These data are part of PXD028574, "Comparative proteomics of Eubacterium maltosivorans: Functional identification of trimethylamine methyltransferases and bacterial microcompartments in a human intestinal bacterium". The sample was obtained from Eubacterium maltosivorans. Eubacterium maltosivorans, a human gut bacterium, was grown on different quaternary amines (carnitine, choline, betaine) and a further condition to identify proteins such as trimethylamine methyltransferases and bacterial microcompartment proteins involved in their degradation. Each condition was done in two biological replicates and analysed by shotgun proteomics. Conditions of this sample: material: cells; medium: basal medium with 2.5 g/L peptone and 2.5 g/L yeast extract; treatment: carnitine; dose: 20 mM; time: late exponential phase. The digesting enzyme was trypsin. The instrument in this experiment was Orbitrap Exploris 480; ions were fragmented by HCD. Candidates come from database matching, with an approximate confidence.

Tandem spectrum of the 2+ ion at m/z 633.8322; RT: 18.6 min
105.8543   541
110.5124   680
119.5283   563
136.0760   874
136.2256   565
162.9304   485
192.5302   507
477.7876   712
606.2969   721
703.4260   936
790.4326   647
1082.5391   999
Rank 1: ALYESGATDIVK - 0.60; something else - 0.40
Precursor neutral mass: 1265.650 Da
Annotated peaks:
ion	m/z
y10	1082.5391
imm(Y)	136.0760
y8	790.4326